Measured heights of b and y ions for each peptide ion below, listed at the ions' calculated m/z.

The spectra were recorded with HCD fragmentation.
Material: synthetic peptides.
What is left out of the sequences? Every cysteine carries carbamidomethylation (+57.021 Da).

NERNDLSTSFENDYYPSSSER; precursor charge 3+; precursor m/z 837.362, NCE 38
175.12 (22) "y1"
244.09 (5) "b2"
304.16 (3) "y2"
315.14 (2) "b5^2+"
331.66 (9) "y6^2+"
371.68 (2) "b6^2+"
391.19 (4) "y3"
400.19 (4) "b3"
415.19 (2) "b7^2+"
478.23 (9) "y4"
514.24 (2) "b4"
565.26 (19) "y5"
629.26 (41) "b5"
662.31 (100) "y6"
742.35 (16) "b6"
747.31 (1) "y12^2+"
825.37 (31) "y7"
829.38 (10) "b7"
930.43 (6) "b8"
988.44 (22) "y8"
1017.46 (10) "b9"
1103.46 (7) "y9"
1164.53 (5) "b10"
1217.51 (9) "y10"
1293.57 (4) "b11"
1346.55 (3) "y11"
1522.64 (7) "b13"

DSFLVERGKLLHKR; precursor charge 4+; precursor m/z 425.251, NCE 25
175.12 (3) "y1"
203.07 (10) "b2"
220.64 (1) "y3^2+"
277.18 (1) "y4^2+"
303.21 (1) "y2"
333.72 (2) "y5^2+"
350.13 (1) "b3"
379.57 (4) "y9^3+"
412.59 (28) "y10^3+"
440.27 (3) "y3"
450.29 (80) "y11^3+"
499.31 (100) "y12^3+"
528.32 (15) "y13^3+"
553.36 (2) "y4"
568.85 (3) "y9^2+"
618.39 (13) "y10^2+"
674.93 (5) "y11^2+"

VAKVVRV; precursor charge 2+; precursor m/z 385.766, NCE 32
118.09 (7) "y1"
171.11 (12) "b2"
274.19 (8) "y2"
299.21 (4) "b3"
300.71 (31) "y5^2+"
327.23 (2) "b6^2+"
336.23 (38) "y6^2+"
373.26 (46) "y3"
398.28 (4) "b4"
472.32 (100) "y4"
600.42 (63) "y5"
671.46 (60) "y6"

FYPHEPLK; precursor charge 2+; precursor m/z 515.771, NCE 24
147.11 (3) "y1"
311.14 (25) "b2"
312.18 (2) "y5^2+"
357.25 (6) "y3"
360.71 (100) "y6^2+"
442.24 (8) "y7^2+"
486.29 (3) "y4"
623.35 (4) "y5"
674.29 (2) "b5"
720.40 (92) "y6"
883.47 (1) "y7"
884.43 (2) "b7"

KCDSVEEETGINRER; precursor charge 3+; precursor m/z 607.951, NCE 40
175.12 (53) "y1"
289.13 (9) "b2"
304.16 (14) "y2"
344.20 (2) "y5^2+"
372.71 (9) "y6^2+"
404.16 (4) "b3"
423.23 (42) "y7^2+"
460.26 (4) "y3"
487.75 (21) "y8^2+"
491.19 (2) "b4"
552.28 (35) "y9^2+"
574.31 (4) "y4"
590.26 (4) "b5"
616.80 (27) "y10^2+"
666.33 (20) "y11^2+"
709.85 (98) "y12^2+"
719.30 (2) "b6"
744.41 (6) "y6"
767.36 (64) "y13^2+"
845.46 (7) "y7"
847.38 (100) "y14^2+"
974.50 (4) "y8"
1103.54 (3) "y9"
1232.59 (3) "y10"

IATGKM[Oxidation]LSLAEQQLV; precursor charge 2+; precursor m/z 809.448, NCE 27
118.09 (7) "y1"
185.13 (18) "b2"
231.17 (20) "y2"
286.18 (7) "b3"
343.20 (1) "b4"
359.23 (18) "y3"
409.73 (1) "b8^2+"
466.27 (3) "b9^2+"
471.29 (4) "b5"
487.29 (10) "y4"
501.79 (11) "b10^2+"
566.31 (20) "b11^2+"
616.33 (7) "y5"
618.33 (10) "b6"
630.34 (42) "b12^2+"
687.37 (8) "y6"
694.37 (100) "b13^2+"
717.39 (9) "y13^2+"
731.41 (28) "b7"
750.91 (44) "b14^2+"
800.45 (16) "y7"
818.44 (25) "b8"
887.48 (3) "y8"
931.53 (37) "b9"
1002.57 (37) "b10"
1131.61 (33) "b11"
1147.60 (1) "y10"
1259.67 (21) "b12"
1332.72 (3) "y12"
1387.72 (9) "b13"
1433.77 (2) "y13"

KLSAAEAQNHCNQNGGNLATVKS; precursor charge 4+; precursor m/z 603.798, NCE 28
106.05 (75) "y1"
234.14 (33) "y2"
242.19 (2) "b2"
309.69 (8) "y6^2+"
333.21 (12) "y3"
336.19 (6) "b7^2+"
366.72 (4) "y7^2+"
400.26 (6) "b4"
434.26 (51) "y4"
442.21 (4) "b12^3+"
471.29 (8) "b5"
484.89 (14) "b13^3+"
505.30 (100) "y5"
522.91 (12) "b14^3+"
541.91 (35) "b15^3+"
598.94 (4) "b17^3+"
605.79 (8) "b11^2+"
618.38 (25) "y6"
636.63 (33) "b18^3+"
662.81 (39) "b12^2+"
726.84 (41) "b13^2+"
732.43 (14) "y7"
783.86 (16) "b14^2+"
789.45 (14) "y8"
812.37 (8) "b15^2+"
840.88 (16) "b16^2+"
846.47 (22) "y9"
897.90 (59) "b17^2+"
960.51 (8) "y10"

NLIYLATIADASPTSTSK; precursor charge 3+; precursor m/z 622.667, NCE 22
147.11 (13) "y1"
228.13 (100) "b2"
310.67 (27) "y6^2+"
341.22 (70) "b3"
389.70 (13) "y8^2+"
589.80 (10) "y12^2+"
620.33 (67) "y6"
625.32 (10) "y13^2+"
681.86 (10) "y14^2+"
688.40 (20) "b6"
707.36 (57) "y7"
763.39 (30) "y15^2+"
778.39 (27) "y8"
789.45 (23) "b7"
819.93 (23) "y16^2+"
893.42 (47) "y9"
964.46 (40) "y10"
1178.59 (10) "y12"